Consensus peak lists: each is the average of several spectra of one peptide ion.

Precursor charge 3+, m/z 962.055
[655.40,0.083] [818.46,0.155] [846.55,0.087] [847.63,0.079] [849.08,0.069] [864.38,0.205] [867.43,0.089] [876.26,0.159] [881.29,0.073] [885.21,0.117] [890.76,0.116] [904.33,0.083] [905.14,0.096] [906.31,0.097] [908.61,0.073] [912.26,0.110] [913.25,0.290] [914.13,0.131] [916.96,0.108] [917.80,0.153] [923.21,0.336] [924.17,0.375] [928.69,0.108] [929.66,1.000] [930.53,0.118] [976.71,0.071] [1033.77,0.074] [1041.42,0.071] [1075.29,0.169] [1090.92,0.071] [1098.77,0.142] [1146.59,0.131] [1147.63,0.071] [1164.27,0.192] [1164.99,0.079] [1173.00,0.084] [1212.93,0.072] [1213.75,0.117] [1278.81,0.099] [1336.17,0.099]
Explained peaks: 655.40 = y5, 818.46 = y6 +Y, 1075.29 = y8 +EQ, 1146.59 = y9 +A, 876.26 = y15++, 1098.77 = y18++ +SY(+79.97)D, 1212.93 = y20++ +ND, 1278.81 = y21++ +M, 1173.00 = b20++, 1164.27 = b20-H2O++, 1147.63 = y9 13C
Assignment: LTNMNDSY(+79.97)DAKNSGFAEQYDQQQH
Assignment confidence: 0.30
Lower-ranked matches: LTNMNDS(+79.97)YDAKNSGFAEQYDQQQH 0.30; LTNMNDSYDAKNS(+79.97)GFAEQYDQQQH 0.25; another sequence or form 0.15
Positional isomers that this scan does not fully resolve.

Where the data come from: Species of origin: Plasmodium falciparum. Method used for fragmentation: CID. Fragment masses are of low resolution, good to about 0.5 m/z.